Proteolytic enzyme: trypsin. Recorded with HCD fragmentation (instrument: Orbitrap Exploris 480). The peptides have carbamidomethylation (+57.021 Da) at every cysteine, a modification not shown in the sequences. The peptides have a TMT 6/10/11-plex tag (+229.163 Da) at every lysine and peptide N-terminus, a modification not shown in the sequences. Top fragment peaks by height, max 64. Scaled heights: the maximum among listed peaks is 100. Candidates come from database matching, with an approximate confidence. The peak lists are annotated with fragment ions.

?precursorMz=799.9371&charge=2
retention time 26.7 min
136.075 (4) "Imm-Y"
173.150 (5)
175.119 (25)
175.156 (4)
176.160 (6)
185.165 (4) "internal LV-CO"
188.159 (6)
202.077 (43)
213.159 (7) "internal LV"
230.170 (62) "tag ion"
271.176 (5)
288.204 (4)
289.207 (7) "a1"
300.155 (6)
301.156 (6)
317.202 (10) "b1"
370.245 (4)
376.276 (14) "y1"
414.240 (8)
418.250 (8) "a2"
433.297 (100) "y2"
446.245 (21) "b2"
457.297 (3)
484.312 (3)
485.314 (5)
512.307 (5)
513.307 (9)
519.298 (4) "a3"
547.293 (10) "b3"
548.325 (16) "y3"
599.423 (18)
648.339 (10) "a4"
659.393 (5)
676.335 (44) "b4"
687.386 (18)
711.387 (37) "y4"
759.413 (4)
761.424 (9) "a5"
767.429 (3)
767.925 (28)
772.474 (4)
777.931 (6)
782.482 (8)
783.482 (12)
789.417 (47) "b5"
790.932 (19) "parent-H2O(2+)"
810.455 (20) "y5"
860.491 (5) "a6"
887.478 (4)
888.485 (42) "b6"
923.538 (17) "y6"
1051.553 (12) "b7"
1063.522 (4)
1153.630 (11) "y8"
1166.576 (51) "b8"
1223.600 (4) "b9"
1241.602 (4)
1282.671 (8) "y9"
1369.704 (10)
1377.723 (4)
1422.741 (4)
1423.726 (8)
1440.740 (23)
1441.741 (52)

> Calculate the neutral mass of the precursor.
Evaluating 2 × (m/z − 1.00728) gives 1597.860 Da.

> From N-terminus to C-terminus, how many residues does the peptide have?
10 residues.

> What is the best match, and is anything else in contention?
SETELVYDGK
Certainty: high, 99%

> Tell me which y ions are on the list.
y1, y2, y3, y4, y5, y6, y8 and y9.

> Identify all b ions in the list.
b1, b2, b3, b4, b5, b6, b7, b8 and b9.

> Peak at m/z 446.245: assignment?
The peak at m/z 446.245 is the ion b2, which here means the first 2 residues (SE), charge 1+.

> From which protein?
Phenylacetic acid degradation bifunctional protein PaaZ (paaZ, A0A411DSJ9, Chryseobacterium indologenes), residues 355 to 364.